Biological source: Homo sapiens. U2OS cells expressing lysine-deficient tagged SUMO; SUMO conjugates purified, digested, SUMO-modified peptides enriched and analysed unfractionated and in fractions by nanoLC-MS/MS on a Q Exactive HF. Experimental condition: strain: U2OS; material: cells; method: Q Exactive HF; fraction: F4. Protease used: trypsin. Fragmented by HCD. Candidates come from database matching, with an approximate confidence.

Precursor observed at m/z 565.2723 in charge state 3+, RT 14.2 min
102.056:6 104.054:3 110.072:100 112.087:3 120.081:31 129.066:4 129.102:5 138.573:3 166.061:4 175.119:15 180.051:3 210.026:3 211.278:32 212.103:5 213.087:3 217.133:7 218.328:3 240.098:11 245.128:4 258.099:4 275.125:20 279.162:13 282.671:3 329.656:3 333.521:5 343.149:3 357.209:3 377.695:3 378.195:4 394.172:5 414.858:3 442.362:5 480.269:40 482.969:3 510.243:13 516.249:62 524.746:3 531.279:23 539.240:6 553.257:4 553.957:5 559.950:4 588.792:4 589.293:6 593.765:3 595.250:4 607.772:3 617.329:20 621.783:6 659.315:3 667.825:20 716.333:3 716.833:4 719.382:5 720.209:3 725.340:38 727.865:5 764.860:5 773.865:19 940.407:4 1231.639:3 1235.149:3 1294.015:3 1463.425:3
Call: FPDGTN[Deamidated]GLHHHPAHR
Match confidence: near certain, 99%
Formula: C74H104N26O21 | Organism: Homo sapiens | Measured neutral mass: 1692.795 Da | Order not fixed by the main ion series: G4-T5, G7-H9, P12-H14
Peak annotations:
Imm-H	110.07
Imm-R-NH3	112.09
Imm-F	120.08
y(1)	175.12
int PD	213.09
a(2)	217.13
b(2)	245.13
int HH	275.13
y(6)++	377.70
y(4)	480.27
y(14)+++	516.25
y(9)++	531.28
b(10)++	539.24
y(10)++	588.79
b(11)++	607.77
y(5)	617.33
y(12)-NH3++	659.32
y(12)++	667.83
y(13)-H2O++	716.33
y(13)-NH3++	716.83
y(13)++	725.34
y(14)-H2O++	764.86
y(14)++	773.87
b(9)	940.41